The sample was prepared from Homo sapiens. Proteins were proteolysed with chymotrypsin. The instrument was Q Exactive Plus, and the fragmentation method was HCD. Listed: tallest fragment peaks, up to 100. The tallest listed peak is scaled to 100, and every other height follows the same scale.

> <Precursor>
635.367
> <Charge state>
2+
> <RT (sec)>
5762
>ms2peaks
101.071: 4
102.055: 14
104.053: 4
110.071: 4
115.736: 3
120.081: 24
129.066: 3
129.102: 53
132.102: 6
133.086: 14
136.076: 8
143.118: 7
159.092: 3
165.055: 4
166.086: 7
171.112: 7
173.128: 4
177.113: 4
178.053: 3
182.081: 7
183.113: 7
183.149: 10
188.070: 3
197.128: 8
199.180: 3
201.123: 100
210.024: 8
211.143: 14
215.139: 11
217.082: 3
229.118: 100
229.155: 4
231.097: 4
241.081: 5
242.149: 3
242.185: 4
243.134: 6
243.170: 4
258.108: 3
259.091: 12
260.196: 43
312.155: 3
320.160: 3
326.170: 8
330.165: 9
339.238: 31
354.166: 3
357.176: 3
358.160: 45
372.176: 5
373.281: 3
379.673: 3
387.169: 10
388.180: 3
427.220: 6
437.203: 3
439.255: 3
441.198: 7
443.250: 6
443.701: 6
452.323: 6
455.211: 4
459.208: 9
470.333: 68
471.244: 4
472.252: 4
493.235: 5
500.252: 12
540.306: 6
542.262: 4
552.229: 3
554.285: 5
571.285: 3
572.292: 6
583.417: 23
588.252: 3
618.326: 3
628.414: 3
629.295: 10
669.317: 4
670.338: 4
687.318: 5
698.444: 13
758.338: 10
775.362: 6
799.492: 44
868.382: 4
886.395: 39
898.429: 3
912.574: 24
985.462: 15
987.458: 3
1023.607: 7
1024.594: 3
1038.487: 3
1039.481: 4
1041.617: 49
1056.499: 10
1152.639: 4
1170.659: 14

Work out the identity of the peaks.
y1 +L 132.102 | y2 +K 260.196 | y3 +I 373.281 | y4 +P 470.333 | y5 +L 583.417 | y6 +D 698.444 | y7 +T 799.492 | y8 +I 912.574 | y9 +E 1041.617 | y10 +E 1170.659 | b2 +VE 229.118 | b3 +E 358.160 | b4 +I 471.244 | b5 +T 572.292 | b6 +D 687.318 | y2-H2O 242.185 | y2-NH3 243.170 | y4-H2O 452.323 | y9-H2O 1023.607 | y9-NH3 1024.594 | y10-H2O 1152.639 | b5-H2O 554.285 | a2 201.123 | a3 330.165 | a4 443.250 | internal LP-CO 183.149 | internal IT-H2O 197.128 | internal LP 211.143 | internal IT 215.139 | internal TD 217.082 | internal EE-CO 231.097 | internal EE-H2O 241.081 | internal EI 243.134 | internal EE 259.091 | internal DLP 326.170 | internal PIK 339.238 | internal EEI-H2O 354.166 | internal EEI 372.176 | internal TDLP 427.220 | internal DLPI 439.255 | internal EITD 459.208 | imm(E) 102.055

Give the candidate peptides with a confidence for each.
VEEITDLPIKL
ID confidence: confident, 99%